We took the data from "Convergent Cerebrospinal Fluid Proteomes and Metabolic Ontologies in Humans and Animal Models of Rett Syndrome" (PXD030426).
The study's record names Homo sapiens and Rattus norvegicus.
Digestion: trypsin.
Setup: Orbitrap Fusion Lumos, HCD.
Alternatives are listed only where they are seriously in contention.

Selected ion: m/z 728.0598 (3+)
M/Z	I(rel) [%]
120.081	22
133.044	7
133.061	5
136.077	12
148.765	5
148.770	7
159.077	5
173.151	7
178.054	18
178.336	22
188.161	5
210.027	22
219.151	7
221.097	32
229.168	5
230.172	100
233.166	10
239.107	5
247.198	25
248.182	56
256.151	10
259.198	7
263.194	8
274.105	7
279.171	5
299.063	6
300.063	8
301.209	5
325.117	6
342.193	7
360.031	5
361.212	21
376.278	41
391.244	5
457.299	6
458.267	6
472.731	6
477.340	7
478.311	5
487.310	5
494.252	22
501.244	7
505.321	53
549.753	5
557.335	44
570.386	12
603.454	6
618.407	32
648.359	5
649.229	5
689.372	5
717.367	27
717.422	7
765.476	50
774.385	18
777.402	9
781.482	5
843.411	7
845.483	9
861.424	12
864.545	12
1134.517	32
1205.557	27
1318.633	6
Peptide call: [TMT6plex]-MPVC[Carbamidomethyl]GSTGDALVFIEK[TMT6plex]
ID confidence: very high, 99%
Monoisotopic mass: 2181.1579 Da; Error: -0.2 ppm; Intensity explained: 55%; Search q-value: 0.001; Precursor neutral mass: 2181.158 Da
What each peak is: 230.17 (tag ion); 505.32 (y2); 765.48 (y4); 557.34 (b3); 376.28 (y1); 618.41 (y3); 1134.52 (b9); 717.37 (b4); 1205.56 (b10); 120.08 (imm. F); 361.21 (b1); 774.39 (b5); 864.55 (y5); 861.42 (b6); 843.41 (b6-H2O); 133.04 (imm. C(cam)); 274.11 (internal-TGD); 1318.63 (b11); 458.27 (b2); 159.08 (internal-TG); 487.31 (y2-H2O); 689.37 (a4)